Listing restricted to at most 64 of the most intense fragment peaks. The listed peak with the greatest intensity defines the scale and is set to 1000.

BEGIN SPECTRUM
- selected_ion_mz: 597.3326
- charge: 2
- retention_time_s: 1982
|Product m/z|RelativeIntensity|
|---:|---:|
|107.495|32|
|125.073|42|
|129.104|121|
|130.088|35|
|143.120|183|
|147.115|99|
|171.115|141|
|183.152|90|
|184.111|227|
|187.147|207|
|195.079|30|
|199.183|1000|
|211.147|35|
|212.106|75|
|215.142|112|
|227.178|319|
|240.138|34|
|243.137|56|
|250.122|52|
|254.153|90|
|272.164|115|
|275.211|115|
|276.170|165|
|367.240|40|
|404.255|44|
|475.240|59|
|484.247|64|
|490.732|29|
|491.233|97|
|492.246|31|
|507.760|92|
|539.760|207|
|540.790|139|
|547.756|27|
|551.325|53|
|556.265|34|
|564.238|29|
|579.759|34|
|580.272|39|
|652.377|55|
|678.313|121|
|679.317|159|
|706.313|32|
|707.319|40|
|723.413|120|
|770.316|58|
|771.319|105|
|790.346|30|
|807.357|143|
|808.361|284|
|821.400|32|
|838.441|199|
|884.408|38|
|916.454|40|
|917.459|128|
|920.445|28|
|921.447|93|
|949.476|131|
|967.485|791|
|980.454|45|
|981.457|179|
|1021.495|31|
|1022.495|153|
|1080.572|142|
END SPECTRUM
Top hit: IIEDATFEKK
ID confidence: almost certain, 99%
Next best: none found
Monoisotopic mass: 1192.6340 Da | Matched intensity: 48% | Bond coverage: 9 of 9 | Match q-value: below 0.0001 | Observed mass: 1192.651 Da | Order not shown by the fragments: none
Annotation:
| m/z | ion |
|---|---|
| 199.183 | a2 |
| 967.485 | y8 |
| 227.178 | b2 |
| 838.441 | y7 |
| 1080.572 | y9 |
| 540.790 | y9(2+) |
| 949.476 | y8-H2O |
| 129.104 | y1-H2O |
| 723.413 | y6 |
| 275.211 | y2 |
| 215.142 | int IE-CO |
| 147.115 | y1 |
| 484.247 | y8(2+) |
| 475.240 | y8-H2O(2+) |
| 243.137 | int IE |
| 652.377 | y5 |
| 551.325 | y4 |
| 404.255 | y3 |
| 130.088 | y1-NH3 |
Likely interfering peptide: AVTIEGETDTR (2+), giving b2 171.115, b3 272.164, y2 276.170, y4 492.246, y6 678.313, y7 807.357, y8 920.445, y9 1021.495

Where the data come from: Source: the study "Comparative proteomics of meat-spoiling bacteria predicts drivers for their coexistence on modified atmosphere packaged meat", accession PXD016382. Protein cleavage by trypsin. Which instrument and fragmentation? Q Exactive HF-X and HCD.